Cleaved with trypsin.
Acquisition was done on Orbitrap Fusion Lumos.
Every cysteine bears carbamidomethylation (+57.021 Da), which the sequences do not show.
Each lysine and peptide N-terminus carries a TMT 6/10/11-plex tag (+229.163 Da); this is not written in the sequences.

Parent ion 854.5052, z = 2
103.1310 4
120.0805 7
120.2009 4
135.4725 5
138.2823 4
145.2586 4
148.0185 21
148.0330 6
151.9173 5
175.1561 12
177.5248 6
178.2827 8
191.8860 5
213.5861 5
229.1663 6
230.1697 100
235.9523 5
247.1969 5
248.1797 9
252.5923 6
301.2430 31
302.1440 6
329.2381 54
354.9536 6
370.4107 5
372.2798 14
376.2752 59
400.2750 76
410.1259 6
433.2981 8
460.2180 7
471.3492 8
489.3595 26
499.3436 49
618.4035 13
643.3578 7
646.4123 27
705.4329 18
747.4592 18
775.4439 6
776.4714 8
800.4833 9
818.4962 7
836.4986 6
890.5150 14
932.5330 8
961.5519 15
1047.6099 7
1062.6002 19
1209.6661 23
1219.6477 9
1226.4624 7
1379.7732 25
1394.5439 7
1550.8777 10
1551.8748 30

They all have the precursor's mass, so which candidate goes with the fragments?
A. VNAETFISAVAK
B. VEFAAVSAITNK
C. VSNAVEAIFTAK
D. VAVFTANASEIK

It is D, VAVFTANASEIK. b and y ions matched to peaks: 4 for A, 3 for B, 3 for C and 18 for D.

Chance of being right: 99%
What each peak is:
120.08 immonium F
230.17 tag ion
301.24 a1
329.24 b1
372.28 a2
376.28 y1
400.28 b2
471.35 a3
489.36 y2
499.34 b3
618.40 y3
646.41 b4
705.43 y4
747.46 b5
776.47 y5
800.48 b6-H2O
818.50 b6
890.52 y6
932.53 b7
961.55 y7
1062.60 y8
1209.67 y9
1219.65 b10
1379.77 y11